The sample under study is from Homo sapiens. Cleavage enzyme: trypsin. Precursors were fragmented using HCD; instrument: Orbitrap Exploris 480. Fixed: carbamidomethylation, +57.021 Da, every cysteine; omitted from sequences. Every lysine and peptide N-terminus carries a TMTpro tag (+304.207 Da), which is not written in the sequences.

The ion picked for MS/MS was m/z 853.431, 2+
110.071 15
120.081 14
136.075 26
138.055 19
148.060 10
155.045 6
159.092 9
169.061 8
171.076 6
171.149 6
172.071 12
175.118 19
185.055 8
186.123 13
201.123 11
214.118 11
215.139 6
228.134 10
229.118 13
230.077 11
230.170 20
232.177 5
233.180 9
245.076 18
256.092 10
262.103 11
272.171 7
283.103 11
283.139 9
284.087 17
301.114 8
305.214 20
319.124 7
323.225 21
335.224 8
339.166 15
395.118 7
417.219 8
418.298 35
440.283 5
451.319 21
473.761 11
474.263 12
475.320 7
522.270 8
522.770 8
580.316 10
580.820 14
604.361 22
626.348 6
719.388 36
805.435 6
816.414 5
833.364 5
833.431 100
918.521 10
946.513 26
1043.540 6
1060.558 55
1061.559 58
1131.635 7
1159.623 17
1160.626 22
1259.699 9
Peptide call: LGEDNINVVEGNE (0.99)
Modifications: only the fixed ones
Backbone bonds with an ion: 11 of 12
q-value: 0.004
Protein's organism: Bos taurus
Termini: one end was not made by the enzyme
Interpreted peaks: y1 (148.060), y2 (262.103), y3 (319.124), b1 (418.298), b2 (475.320), b3 (604.361), b4 (719.388), b5 (833.431), b6 (946.513), b7 (1060.558), b8 (1159.623), y2-NH3 (245.076), y3-H2O (301.114), b7-NH3 (1043.540), a5 (805.435), a6 (918.521), a8 (1131.635), whole tag (305.214), b7 M+1 (1061.559), b8 M+1 (1160.626)